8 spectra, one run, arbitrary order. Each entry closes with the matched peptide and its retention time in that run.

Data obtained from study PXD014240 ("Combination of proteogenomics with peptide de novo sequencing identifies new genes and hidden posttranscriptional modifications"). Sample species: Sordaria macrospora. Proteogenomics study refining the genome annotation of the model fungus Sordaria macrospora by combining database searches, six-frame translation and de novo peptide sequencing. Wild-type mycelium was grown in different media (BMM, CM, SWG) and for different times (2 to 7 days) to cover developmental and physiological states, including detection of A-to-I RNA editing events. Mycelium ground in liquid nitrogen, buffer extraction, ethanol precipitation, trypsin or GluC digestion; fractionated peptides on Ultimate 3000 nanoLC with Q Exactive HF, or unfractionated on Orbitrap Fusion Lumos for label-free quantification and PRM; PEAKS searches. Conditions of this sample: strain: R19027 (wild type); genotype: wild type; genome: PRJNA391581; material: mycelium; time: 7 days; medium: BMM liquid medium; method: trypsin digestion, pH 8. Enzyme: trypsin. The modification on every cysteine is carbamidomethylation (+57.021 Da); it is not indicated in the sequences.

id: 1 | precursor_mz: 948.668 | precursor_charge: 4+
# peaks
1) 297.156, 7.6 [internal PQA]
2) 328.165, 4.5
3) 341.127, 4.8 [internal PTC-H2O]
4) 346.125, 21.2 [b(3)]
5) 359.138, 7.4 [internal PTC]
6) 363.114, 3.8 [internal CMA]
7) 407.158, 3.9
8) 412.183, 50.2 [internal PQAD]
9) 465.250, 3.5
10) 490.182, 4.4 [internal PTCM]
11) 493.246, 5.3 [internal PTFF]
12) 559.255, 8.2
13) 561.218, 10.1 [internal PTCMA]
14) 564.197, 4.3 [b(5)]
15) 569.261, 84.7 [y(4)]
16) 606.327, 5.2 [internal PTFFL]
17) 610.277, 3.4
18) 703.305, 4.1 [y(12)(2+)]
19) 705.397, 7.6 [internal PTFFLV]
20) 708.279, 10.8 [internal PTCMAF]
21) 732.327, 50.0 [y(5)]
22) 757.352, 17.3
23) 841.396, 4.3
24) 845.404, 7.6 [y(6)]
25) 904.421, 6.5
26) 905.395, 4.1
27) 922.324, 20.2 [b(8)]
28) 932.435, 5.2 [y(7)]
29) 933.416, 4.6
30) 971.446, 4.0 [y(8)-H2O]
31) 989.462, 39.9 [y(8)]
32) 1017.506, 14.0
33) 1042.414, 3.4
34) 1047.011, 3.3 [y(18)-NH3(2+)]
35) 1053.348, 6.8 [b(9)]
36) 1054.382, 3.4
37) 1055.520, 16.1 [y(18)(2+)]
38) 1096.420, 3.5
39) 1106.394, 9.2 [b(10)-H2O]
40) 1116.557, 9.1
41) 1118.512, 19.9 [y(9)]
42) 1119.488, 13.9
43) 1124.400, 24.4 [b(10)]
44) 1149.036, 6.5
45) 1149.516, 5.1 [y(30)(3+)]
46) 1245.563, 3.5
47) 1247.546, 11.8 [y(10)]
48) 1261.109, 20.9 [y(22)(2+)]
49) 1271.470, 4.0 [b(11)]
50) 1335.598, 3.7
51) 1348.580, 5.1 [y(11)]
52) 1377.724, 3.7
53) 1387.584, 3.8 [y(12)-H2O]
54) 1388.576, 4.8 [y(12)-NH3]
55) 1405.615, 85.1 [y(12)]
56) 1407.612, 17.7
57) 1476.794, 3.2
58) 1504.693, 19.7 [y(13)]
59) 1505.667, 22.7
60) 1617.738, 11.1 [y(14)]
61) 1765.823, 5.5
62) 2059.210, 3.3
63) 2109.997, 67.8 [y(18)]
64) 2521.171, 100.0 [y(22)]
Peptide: TEDMSPTCMAFPQADPTFFLVGTEEGSIYPCHR
Conf.: 0.99
Recorded at 95.6 min

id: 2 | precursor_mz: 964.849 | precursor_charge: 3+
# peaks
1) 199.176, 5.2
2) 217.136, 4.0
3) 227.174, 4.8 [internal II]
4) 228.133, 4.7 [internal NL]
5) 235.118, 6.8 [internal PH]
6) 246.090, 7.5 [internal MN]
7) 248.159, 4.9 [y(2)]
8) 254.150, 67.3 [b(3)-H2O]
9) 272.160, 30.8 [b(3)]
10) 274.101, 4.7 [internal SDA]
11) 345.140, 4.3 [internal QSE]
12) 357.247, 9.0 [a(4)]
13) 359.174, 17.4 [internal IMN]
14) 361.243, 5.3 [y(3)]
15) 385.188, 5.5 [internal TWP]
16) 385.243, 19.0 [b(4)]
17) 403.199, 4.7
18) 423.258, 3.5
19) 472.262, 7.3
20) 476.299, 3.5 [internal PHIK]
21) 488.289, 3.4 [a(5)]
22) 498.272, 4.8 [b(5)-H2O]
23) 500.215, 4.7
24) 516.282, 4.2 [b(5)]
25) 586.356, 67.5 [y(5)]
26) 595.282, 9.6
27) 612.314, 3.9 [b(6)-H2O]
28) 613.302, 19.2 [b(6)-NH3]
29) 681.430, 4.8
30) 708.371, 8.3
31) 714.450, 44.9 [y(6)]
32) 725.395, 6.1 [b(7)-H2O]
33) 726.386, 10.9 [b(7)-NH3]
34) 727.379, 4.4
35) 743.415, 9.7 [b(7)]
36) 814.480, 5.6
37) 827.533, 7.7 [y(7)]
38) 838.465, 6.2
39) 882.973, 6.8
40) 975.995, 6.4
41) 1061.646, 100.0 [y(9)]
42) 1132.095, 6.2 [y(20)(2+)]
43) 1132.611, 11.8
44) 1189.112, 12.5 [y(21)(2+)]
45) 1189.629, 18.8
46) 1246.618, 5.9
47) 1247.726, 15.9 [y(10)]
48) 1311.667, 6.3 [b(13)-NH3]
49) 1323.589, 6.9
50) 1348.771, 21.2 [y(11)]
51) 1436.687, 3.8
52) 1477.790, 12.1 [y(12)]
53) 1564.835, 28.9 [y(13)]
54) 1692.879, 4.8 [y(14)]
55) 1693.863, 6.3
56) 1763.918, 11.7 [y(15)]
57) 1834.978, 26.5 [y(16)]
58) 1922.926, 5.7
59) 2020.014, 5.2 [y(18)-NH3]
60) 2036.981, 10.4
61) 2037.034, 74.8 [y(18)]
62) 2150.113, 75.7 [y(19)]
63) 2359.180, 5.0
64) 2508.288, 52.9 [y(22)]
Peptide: GTIIMNLLSDAAQSETWPHIKPQITK
Conf.: 0.99
Recorded at 82.5 min

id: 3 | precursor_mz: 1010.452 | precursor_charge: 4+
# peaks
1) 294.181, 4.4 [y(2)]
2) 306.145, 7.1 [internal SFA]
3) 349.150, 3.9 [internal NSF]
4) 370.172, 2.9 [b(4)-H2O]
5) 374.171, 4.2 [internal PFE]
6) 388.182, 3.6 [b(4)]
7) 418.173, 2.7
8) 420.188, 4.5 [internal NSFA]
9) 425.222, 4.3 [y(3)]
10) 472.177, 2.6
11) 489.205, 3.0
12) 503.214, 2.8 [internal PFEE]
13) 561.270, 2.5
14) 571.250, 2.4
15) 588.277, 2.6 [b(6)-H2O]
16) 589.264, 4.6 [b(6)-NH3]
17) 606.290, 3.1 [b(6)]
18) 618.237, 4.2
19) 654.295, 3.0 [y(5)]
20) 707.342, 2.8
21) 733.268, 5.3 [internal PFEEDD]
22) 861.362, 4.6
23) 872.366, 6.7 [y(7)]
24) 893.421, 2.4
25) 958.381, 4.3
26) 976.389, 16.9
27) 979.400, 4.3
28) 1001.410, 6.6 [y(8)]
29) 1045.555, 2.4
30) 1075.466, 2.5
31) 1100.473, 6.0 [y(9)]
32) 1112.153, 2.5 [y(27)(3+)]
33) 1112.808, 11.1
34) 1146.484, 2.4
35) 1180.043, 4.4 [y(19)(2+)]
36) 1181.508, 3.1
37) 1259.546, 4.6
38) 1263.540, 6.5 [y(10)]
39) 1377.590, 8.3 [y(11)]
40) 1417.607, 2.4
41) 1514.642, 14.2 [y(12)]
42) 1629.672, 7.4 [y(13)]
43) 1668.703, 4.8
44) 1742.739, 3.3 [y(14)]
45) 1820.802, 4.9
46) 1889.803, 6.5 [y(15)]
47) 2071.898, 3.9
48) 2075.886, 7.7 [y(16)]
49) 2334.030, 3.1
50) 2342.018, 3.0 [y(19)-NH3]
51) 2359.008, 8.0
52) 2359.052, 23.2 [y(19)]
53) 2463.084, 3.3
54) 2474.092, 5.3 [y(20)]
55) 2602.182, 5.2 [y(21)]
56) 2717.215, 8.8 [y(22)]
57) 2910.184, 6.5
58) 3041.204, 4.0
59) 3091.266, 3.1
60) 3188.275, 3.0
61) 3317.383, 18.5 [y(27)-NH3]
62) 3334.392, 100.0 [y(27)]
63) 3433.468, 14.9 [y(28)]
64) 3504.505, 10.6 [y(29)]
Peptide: VSNSFAVPFEEDDKDPSVWFLDHNYVESMNDMFK
Conf.: 0.99
Recorded at 96.5 min

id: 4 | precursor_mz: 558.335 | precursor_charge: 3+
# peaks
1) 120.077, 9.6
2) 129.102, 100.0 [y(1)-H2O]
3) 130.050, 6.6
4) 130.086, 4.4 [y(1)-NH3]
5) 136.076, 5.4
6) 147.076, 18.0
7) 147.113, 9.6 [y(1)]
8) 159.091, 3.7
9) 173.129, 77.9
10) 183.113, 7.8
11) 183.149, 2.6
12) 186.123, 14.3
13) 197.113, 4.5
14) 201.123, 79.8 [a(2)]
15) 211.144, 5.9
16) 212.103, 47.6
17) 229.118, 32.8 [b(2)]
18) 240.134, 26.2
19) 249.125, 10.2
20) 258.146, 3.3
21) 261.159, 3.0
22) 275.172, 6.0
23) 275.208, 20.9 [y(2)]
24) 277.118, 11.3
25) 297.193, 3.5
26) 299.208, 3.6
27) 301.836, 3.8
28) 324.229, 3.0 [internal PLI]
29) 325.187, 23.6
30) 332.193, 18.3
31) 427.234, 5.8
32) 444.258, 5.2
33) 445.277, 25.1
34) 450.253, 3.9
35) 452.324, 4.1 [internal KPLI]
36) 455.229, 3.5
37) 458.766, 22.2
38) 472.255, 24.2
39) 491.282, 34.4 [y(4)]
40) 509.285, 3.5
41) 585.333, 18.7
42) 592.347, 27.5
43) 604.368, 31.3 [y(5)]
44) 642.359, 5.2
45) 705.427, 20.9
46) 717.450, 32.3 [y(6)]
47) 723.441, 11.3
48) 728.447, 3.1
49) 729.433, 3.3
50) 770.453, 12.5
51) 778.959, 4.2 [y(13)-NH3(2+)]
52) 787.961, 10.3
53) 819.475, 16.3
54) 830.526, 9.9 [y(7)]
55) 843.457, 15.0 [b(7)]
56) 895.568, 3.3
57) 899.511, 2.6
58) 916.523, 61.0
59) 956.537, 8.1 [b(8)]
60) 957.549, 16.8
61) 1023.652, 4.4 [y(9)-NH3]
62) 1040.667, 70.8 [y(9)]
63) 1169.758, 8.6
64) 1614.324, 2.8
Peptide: VEFEKPLILLSEKK
Conf.: 0.99
Recorded at 49.6 min

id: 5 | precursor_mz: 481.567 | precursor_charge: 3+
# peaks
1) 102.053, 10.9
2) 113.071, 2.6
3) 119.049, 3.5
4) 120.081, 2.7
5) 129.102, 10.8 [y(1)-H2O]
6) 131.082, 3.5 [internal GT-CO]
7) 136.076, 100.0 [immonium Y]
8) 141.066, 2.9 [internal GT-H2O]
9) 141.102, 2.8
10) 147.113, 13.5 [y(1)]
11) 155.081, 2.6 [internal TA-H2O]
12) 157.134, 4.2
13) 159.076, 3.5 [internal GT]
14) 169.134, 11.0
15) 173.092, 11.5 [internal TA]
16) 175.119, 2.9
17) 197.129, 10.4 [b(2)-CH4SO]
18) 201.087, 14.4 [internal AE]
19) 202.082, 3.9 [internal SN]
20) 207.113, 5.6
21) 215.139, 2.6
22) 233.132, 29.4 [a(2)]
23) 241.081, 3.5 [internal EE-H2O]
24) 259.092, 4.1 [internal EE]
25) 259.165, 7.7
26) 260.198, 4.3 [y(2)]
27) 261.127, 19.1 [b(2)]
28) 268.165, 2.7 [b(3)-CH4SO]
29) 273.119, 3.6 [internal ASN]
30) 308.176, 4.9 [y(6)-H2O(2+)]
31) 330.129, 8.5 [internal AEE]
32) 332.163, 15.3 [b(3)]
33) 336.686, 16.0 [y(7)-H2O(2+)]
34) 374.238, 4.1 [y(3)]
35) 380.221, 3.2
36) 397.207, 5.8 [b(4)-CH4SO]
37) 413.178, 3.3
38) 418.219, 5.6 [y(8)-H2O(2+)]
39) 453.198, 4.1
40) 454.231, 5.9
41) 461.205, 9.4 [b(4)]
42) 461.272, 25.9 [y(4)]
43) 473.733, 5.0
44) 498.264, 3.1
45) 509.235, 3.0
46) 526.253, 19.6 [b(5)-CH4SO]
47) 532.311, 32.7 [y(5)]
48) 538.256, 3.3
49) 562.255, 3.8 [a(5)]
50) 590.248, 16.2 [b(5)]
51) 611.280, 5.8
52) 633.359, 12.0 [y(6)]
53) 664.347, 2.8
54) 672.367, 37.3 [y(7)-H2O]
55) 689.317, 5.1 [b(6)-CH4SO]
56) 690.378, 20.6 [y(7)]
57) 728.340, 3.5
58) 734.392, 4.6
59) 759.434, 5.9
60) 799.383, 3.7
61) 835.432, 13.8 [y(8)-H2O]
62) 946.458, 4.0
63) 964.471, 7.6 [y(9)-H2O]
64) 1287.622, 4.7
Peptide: M(+15.99)LAEEYGTASNIK
Conf.: 0.99
Recorded at 27.6 min

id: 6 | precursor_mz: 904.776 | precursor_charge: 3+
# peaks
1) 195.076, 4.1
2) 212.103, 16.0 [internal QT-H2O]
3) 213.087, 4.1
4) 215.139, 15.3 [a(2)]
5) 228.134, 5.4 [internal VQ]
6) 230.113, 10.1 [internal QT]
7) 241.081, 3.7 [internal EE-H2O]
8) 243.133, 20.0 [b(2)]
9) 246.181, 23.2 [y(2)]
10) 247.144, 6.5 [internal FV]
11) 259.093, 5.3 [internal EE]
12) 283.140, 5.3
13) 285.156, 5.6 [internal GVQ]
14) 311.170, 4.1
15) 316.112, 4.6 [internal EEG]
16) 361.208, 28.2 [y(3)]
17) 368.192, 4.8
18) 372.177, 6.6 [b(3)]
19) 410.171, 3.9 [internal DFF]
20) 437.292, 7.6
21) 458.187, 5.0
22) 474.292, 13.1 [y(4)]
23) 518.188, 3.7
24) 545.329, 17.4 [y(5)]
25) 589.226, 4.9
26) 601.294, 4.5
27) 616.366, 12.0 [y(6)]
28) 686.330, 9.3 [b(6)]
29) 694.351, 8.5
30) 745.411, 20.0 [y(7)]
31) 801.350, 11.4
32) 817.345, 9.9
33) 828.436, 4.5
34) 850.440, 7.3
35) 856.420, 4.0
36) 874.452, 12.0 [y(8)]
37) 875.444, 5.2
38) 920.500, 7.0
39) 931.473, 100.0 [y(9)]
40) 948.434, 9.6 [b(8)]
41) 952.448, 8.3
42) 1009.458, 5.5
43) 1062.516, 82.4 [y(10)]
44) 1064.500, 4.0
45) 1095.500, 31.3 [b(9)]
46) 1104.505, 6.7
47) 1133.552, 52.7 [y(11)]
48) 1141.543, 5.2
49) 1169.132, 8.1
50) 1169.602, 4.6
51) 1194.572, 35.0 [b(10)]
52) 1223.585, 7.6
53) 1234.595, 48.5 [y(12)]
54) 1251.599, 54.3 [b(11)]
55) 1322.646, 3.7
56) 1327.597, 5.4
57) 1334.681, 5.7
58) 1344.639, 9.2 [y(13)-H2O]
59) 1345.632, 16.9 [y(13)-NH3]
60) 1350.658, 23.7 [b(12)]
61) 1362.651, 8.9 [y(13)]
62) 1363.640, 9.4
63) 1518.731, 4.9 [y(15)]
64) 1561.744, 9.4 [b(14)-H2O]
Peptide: LEEEGKDFFVGVQTAMGEEAAIDVK
Conf.: 0.99
Recorded at 74.9 min

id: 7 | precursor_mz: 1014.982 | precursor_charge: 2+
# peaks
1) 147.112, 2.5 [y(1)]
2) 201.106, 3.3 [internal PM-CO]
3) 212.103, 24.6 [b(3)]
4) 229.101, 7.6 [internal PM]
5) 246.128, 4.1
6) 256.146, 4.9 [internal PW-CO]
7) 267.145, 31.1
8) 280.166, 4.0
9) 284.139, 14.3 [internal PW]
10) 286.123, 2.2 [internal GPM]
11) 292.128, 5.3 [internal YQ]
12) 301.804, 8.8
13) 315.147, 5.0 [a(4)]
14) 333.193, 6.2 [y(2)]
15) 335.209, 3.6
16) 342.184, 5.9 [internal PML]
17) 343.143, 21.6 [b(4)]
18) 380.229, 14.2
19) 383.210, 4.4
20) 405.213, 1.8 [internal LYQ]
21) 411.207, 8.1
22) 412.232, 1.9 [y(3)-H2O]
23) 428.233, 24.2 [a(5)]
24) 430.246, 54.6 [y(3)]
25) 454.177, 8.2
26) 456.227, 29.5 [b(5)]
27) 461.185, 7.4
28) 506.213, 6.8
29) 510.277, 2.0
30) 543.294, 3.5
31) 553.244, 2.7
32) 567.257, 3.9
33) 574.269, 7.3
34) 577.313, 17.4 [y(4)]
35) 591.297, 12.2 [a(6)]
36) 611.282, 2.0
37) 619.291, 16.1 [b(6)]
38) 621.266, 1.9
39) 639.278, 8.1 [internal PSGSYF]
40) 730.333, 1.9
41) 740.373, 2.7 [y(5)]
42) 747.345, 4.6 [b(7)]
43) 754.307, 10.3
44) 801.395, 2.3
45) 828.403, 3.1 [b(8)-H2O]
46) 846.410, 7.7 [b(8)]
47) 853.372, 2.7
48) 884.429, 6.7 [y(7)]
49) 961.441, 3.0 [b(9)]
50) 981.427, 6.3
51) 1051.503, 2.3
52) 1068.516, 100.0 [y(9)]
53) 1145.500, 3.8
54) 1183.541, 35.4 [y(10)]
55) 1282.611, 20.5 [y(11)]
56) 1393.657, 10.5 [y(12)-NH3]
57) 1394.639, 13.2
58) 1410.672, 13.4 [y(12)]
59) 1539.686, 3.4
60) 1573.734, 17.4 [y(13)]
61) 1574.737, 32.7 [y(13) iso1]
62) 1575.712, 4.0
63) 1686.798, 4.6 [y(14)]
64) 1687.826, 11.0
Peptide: GGPMLYQVDPSGSYFPWK
Conf.: 0.99
Recorded at 81.7 min

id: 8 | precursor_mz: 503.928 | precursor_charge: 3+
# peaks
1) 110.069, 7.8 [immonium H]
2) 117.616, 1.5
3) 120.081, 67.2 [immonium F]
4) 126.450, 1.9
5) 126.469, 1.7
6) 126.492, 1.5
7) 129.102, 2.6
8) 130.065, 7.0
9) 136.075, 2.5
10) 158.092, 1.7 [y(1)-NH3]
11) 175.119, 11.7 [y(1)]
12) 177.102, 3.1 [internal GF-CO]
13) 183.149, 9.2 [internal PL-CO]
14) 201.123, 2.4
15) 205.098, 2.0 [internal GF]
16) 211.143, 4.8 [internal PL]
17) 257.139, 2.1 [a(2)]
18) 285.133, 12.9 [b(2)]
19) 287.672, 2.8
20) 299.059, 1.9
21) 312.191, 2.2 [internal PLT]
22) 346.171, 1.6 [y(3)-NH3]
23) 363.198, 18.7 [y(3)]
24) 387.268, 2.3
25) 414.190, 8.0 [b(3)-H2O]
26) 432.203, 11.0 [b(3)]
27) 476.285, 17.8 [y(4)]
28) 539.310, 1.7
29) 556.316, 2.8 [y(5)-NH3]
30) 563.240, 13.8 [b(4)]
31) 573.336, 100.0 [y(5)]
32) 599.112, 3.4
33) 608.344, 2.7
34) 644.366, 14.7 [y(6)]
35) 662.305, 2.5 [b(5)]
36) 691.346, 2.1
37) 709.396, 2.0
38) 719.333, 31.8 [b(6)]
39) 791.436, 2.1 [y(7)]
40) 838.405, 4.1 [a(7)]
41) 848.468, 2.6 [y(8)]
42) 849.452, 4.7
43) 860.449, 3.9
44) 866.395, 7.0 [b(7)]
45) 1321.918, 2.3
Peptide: HFFMVGFAPLTSR
Conf.: 0.99
Recorded at 71.8 min